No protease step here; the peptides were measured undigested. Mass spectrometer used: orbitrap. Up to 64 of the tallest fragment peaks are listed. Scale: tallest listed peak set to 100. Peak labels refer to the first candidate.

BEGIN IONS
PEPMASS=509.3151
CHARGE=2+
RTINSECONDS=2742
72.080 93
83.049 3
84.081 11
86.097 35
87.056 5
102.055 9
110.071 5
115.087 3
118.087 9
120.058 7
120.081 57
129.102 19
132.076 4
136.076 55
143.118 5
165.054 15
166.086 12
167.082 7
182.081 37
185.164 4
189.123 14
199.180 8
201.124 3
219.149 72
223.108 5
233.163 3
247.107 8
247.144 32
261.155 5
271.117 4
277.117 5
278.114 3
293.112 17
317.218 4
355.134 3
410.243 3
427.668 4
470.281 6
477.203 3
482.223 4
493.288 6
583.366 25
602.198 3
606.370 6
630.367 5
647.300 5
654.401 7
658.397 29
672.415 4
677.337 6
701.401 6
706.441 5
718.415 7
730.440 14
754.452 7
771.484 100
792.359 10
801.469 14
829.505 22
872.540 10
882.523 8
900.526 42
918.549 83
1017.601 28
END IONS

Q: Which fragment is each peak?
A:
y1	118.087
y2	189.123
y3	317.218
y6	658.397
y7	771.484
y8	918.549
b2	247.144
b5	630.367
b6	701.401
b7	829.505
b8	900.526
y7-NH3	754.452
b8-H2O	882.523
a2	219.149
a8	872.540
internal NRAK	470.281
V immonium	72.080
K-NH3 immonium	84.081
L/I immonium	86.097
N immonium	87.056
F immonium	120.081

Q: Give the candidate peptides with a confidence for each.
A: VFLNRAKAV
Est. probability: 99%

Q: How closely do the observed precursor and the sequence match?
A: By calculation the m/z is 509.3138, which means an error of +2.5 ppm.

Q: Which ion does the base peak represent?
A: m/z 771.484 represents y7, namely the last 7 residues (LNRAKAV), charge 1+.